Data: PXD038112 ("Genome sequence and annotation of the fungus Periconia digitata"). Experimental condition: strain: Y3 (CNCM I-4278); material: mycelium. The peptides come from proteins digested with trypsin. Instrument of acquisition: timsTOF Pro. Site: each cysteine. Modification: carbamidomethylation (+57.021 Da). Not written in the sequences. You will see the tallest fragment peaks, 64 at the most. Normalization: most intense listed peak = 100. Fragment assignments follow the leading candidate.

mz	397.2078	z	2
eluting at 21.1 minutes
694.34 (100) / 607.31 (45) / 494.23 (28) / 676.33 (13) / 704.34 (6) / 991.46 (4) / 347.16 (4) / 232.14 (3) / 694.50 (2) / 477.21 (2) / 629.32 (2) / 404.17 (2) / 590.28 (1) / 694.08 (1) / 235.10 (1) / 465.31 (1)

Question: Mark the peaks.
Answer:
* 232.14 = y2 +GR
* 347.16 = y3 +D
* 494.23 = y4 +F
* 607.31 = y5 +L
* 694.34 = y6 +S
* 590.28 = y5-NH3
* 676.33 = y6-H2O

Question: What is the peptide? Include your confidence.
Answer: {"VSLFDGR": "99%"}

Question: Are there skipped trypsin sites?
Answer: Missed cleavages: none.